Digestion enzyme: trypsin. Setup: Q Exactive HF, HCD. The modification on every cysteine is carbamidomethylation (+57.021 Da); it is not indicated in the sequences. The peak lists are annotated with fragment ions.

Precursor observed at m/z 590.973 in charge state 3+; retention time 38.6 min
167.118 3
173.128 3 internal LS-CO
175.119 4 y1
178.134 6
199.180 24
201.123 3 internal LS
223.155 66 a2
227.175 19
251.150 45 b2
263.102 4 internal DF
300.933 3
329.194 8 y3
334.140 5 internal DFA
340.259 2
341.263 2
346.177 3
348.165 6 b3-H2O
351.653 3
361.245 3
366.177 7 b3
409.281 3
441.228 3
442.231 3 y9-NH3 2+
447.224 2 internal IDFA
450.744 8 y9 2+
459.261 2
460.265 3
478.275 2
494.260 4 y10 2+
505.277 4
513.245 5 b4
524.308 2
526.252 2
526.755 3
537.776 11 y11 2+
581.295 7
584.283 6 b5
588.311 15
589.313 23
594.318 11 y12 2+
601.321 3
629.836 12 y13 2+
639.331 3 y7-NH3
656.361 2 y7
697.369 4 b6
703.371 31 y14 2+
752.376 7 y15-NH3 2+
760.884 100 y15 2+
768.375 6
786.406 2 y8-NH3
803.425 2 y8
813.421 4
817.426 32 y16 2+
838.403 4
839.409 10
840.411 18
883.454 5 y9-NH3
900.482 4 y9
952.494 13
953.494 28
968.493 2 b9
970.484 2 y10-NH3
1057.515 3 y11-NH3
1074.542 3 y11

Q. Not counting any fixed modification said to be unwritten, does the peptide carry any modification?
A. Negative.

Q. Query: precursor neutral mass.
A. With 1.00728 as the proton mass, (m/z − 1.00728) × 3 = 1769.897 Da.

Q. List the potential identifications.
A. HIDFALSSPFGGGRPGR
Reliability: 99%